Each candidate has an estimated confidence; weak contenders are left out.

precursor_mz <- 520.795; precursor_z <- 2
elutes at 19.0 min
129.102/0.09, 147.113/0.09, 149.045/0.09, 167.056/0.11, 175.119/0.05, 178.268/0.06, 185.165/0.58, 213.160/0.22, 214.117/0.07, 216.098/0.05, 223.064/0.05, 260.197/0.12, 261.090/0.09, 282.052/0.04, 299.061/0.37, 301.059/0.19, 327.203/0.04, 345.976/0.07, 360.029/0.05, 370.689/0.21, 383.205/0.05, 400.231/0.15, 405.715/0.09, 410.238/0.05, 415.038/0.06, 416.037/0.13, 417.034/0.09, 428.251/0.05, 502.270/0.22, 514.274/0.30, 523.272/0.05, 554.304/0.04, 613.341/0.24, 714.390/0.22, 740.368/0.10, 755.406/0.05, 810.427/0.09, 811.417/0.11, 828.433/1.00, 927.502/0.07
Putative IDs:
1) LVNTVNPGAR, probability 0.99
Mods: none | Molecular formula: C44H77N15O14 | Monoisotopic mass: 1039.5774 Da | Explained intensity: 57% | Observed mass: 1039.575 Da
Ion assignments: 175.12 = y1; 185.17 = a2; 213.16 = b2; 214.12 = VN internal; 216.10 = NT internal; 327.20 = b3; 383.21 = y4-NH3; 400.23 = y4; 405.72 = y8-H2O^2+; 410.24 = b4-H2O; 428.25 = b4; 514.27 = y5; 613.34 = y6; 714.39 = y7; 810.43 = y8-H2O; 828.43 = y8; 927.50 = y9

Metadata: Sample: Mus musculus. The sample: material: testis; time: 4 weeks postnatal; extract: 80S ribosome (monosome) proteins. The digesting enzyme was trypsin. MS instrument: Orbitrap Fusion Lumos | fragmentation: HCD.